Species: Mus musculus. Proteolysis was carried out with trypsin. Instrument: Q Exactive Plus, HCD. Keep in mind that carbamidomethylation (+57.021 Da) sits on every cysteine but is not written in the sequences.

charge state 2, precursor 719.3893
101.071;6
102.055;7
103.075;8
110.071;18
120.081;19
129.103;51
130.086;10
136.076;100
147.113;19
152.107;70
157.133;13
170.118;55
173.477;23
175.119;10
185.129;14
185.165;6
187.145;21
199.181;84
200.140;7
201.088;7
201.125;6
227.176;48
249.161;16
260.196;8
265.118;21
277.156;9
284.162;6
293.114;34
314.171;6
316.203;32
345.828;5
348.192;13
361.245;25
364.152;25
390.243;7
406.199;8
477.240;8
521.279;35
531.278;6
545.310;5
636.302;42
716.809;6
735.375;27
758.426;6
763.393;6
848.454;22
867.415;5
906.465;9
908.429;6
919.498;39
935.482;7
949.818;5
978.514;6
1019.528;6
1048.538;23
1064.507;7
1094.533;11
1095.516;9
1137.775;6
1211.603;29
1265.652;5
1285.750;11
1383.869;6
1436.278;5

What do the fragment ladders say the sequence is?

Precursor m/z 719.3893, charge 2+, neutral mass 1436.764 Da.

y fragments, read from the C-terminus, starting with one water and one proton (19.018):
y1 147.113: +128.095 = K
y(n) 361.245: +214.132 = possibly L/I + T
y(n) 521.279: +160.034 = C(+57.02)
y(n) 636.302: +115.023 = D
y(n) 735.375: +99.073 = V
y(n) 848.454: +113.079 = L/I
y(n) 919.498: +71.044 = A
y(n) 1048.538: +129.040 = E
y(n) 1211.603: +163.065 = Y
End of the y ladder to MH+: 226.17 = possibly L/I + L/I

b-ion ladder, read starting at the N-terminus, from a single proton (1.007):
b2 227.176: +226.169 = possibly L/I + L/I
b3 390.243: +163.067 = Y

So far the sequence reads {226.169}YEALVDC{214.132}K, with masses in place of the unread parts. L = Leu or Ile.

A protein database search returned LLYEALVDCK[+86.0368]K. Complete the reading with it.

226.169 Da is LL, whose residues add up to 226.168.
214.132 Da is K[+86.0368], whose residues add up to 214.132.
Peptide mass: 1436.759 Da (calculated).

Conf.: probable
Ions assigned: {"imm(E)": 102.055, "y1-H2O": 129.103, "y1-NH3": 130.086, "imm(Y)": 136.076, "y1": 147.113, "internal AL-CO": 157.133, "internal AL": 185.129, "a2": 199.181, "internal EA": 201.088, "b2": 227.176, "internal LY-CO": 249.161, "internal YE-CO": 265.118, "internal LY": 277.156, "internal YE": 293.114, "internal EAL": 314.171, "y2": 361.245, "internal YEA": 364.152, "b3": 390.243, "internal LYE": 406.199, "internal LYEA": 477.240, "y3": 521.279, "y4": 636.302, "y5": 735.375, "y6": 848.454, "y7": 919.498, "y8": 1048.538, "y9": 1211.603}